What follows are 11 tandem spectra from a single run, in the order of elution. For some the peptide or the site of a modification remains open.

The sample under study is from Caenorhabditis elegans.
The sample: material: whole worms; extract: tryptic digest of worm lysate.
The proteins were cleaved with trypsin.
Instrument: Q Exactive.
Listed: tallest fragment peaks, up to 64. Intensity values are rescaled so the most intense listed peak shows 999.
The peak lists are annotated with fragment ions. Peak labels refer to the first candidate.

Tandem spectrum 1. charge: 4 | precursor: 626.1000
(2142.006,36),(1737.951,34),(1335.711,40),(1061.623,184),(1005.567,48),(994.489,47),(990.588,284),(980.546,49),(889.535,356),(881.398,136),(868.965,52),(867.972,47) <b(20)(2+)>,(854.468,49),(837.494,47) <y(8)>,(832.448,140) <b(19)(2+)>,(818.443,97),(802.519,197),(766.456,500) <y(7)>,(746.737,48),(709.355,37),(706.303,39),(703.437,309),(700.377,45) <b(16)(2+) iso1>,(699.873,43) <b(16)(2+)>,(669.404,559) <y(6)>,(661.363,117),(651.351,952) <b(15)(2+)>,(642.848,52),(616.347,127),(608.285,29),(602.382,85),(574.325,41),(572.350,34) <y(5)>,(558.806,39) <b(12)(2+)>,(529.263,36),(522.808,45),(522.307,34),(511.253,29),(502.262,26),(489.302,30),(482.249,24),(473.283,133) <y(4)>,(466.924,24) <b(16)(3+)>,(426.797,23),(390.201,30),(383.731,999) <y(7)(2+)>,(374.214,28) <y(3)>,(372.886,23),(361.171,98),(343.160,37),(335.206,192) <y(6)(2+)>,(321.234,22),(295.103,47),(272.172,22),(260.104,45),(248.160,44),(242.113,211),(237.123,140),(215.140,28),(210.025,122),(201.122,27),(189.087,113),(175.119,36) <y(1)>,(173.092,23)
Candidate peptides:
- AGTGLGSKPHPLAGGPPPAAPPVVAQR at M+1 | probable
Intensity explained: 50%

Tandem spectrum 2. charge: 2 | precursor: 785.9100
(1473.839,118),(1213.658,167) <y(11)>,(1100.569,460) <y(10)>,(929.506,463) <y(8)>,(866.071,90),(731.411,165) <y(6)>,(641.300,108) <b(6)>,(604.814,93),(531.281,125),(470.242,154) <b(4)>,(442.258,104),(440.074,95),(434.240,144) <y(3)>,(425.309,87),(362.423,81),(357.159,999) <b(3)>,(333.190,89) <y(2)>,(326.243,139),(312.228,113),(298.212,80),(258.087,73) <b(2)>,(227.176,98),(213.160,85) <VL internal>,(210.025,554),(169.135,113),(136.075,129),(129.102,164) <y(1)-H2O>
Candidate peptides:
- C[Carbamidomethyl]PVLGNPTPTVTWK at M+1 | secure
Intensity explained: 60%

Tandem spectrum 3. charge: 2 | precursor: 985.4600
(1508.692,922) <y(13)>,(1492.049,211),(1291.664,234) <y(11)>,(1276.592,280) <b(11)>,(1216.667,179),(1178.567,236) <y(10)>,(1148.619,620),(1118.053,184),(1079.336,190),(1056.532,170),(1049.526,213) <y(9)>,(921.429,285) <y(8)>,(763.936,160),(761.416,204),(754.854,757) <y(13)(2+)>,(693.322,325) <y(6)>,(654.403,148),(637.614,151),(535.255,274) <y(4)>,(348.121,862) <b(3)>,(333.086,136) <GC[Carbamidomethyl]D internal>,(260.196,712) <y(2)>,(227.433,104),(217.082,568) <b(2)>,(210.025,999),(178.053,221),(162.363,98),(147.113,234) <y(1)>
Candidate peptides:
- SEMIGC[Carbamidomethyl]IEKEVTGC[Carbamidomethyl]DLK at M+1 | secure
Intensity explained: 62%

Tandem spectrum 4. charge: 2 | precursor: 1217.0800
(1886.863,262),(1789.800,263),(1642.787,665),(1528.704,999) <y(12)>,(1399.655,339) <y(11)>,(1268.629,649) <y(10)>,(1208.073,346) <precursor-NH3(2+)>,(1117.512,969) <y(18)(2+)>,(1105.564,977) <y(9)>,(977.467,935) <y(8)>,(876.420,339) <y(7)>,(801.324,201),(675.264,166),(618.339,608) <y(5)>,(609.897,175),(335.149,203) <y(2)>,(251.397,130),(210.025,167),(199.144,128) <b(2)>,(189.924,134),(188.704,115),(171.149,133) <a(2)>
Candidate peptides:
- VVYGENEIEMYKTEEGLIC[Carbamidomethyl]R at M+1 | probable
Intensity explained: 74%

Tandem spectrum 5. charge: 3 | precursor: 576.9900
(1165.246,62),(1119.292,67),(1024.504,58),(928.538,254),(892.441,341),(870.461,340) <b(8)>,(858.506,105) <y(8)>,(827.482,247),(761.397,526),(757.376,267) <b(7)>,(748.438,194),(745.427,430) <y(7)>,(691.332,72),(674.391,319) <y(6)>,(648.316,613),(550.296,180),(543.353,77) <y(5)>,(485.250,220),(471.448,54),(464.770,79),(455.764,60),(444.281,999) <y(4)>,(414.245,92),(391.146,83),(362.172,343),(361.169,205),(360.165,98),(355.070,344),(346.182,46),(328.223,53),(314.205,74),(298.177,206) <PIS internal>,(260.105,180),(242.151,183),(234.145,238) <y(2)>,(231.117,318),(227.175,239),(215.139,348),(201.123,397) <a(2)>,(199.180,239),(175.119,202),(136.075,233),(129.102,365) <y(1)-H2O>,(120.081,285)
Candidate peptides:
- VEEAKEALLAMVPISK at M+1 | probable
Intensity explained: 36%

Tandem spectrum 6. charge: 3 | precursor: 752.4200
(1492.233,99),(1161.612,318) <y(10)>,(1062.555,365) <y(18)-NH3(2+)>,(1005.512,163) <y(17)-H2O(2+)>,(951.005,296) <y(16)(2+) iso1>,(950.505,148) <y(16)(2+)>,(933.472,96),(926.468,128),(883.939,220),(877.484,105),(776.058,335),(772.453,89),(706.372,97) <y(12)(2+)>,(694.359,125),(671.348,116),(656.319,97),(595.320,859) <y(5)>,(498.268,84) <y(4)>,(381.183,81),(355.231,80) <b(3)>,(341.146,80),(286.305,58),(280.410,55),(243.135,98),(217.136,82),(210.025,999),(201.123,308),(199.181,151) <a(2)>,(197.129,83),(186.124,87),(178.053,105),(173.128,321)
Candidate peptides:
- ILQFLLDHLTINTHPPPER at M+1 | probable
Intensity explained: 40%

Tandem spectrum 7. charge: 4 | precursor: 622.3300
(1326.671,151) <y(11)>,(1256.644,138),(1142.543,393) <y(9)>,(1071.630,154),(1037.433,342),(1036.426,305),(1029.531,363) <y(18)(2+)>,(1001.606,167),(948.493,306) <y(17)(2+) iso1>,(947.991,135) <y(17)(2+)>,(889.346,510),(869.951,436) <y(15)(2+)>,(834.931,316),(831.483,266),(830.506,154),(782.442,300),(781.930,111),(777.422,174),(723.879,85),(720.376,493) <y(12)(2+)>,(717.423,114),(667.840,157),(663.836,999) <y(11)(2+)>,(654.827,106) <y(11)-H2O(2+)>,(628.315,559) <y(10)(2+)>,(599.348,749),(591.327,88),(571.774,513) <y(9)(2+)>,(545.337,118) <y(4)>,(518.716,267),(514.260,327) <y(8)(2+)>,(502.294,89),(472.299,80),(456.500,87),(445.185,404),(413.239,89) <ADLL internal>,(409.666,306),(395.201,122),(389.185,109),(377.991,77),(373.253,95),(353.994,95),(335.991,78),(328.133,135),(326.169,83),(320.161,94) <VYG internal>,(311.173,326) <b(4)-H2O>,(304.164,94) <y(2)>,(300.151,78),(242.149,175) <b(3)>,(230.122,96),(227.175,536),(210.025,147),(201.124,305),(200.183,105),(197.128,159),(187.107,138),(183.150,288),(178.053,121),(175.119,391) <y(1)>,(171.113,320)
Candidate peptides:
- AAVSVYGVADLLALDEDTHKLER at M+1 | secure
Intensity explained: 42%

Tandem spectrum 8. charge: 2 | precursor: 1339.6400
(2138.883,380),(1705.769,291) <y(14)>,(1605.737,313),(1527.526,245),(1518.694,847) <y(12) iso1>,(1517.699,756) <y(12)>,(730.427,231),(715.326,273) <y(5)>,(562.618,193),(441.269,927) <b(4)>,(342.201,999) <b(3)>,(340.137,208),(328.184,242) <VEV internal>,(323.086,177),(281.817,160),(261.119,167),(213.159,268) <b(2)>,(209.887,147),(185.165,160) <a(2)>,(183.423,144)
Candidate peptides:
- LVEVVSTDETSPETTNFLFNFC[Carbamidomethyl]K at M+1 | favoured
- LVEVVSTDETSPETTN[Deamidated]FLFNFC[Carbamidomethyl]K | outside chance

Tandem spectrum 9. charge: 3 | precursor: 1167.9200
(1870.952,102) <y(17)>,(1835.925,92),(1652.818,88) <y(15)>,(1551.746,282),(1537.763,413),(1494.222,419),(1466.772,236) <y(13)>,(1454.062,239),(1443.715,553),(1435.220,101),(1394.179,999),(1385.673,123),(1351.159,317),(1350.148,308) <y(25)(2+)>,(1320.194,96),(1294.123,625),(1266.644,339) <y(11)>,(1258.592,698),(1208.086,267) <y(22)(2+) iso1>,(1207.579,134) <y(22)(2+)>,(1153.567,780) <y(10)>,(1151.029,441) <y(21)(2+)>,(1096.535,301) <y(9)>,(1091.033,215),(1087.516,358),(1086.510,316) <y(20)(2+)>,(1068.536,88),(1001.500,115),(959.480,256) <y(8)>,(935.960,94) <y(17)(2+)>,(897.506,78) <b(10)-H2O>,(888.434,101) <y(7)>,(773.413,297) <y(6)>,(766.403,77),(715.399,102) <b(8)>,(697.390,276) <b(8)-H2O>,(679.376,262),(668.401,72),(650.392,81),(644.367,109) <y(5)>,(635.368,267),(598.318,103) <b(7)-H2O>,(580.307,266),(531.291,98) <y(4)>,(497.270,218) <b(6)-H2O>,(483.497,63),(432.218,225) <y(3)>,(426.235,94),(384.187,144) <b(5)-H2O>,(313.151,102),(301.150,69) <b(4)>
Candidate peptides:
- ATGATLTVSLATLEGDEAFDASLLGHADEIVQER at M+1 | secure
Intensity explained: 44%

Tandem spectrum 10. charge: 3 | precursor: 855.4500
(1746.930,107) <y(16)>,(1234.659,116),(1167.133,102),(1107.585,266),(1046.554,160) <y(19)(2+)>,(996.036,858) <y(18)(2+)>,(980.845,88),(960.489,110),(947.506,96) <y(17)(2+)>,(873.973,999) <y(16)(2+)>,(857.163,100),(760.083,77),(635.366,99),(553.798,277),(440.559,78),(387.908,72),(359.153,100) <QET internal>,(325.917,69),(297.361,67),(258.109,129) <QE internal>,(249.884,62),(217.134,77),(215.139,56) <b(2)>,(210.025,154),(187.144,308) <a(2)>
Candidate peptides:
- TIQETPFPSQSIAEALIKFAESR at M+1 | probable
- TIQ[Deamidated]ETPFPSQSIAEALIKFAESR | outside chance
Intensity explained: 61%

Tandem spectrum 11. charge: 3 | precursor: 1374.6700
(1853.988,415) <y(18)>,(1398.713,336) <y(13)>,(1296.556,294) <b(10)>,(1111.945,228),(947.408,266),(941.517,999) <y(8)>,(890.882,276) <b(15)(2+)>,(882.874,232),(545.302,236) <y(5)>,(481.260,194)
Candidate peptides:
- HHPQNWMMYALNGAEIIFN[Deamidated]PSATVGALSEPLWGIEAR | outside chance
- HHPQNWMMYALNGAEIIFNPSATVGALSEPLWGIEAR at M+1 | outside chance
- HHPQNWMMYALN[Deamidated]GAEIIFNPSATVGALSEPLWGIEAR | outside chance